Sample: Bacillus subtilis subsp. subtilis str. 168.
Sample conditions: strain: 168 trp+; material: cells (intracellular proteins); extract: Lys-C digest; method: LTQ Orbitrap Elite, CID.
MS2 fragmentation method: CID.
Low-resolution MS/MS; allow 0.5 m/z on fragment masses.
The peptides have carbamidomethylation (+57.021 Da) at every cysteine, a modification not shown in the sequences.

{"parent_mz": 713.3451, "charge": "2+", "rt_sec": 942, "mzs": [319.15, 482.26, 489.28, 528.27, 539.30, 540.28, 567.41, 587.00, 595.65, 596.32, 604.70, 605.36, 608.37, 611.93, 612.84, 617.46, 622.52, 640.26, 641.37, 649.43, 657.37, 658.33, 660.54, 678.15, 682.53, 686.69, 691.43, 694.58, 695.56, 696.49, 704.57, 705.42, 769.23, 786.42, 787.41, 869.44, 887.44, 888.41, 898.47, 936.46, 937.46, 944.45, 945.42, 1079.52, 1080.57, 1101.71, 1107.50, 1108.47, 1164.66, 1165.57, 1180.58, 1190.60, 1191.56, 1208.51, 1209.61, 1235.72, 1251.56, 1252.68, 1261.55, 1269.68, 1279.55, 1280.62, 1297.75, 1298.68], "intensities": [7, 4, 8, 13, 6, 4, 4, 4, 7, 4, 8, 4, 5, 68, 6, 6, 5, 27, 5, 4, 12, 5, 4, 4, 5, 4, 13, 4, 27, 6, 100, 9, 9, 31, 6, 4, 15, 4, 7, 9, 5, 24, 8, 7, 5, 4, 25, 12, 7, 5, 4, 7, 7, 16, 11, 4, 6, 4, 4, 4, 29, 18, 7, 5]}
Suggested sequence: RELEEETGYTAK
Estimated probability: 0.99
Molecular formula: C60H96N16O24; Precursor error: -1.9 ppm; Bonds covered: 9 of 11; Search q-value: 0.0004; Species: Bacillus subtilis; Measured neutral mass: 1424.676 Da
Annotation: 319.15 y3; 482.26 y4; 528.27 b4; 539.30 y5; 604.70 b10²⁺; 640.26 b5-NH3 or y6; 657.37 b5; 658.33 b5 M+1; 704.57 parent-H2O²⁺; 769.23 y7; 786.42 b6; 787.41 b6 M+1; 869.44 b7-H2O; 887.44 b7; 888.41 b7 M+1; 898.47 y8; 944.45 b8; 945.42 b8 M+1; 1079.52 a9; 1107.50 b9; 1108.47 b9 M+1; 1180.58 a10; 1190.60 b10-H2O; 1208.51 b10; 1209.61 b10 M+1; 1261.55 b11-H2O; 1269.68 y11; 1279.55 b11; 1280.62 b11 M+1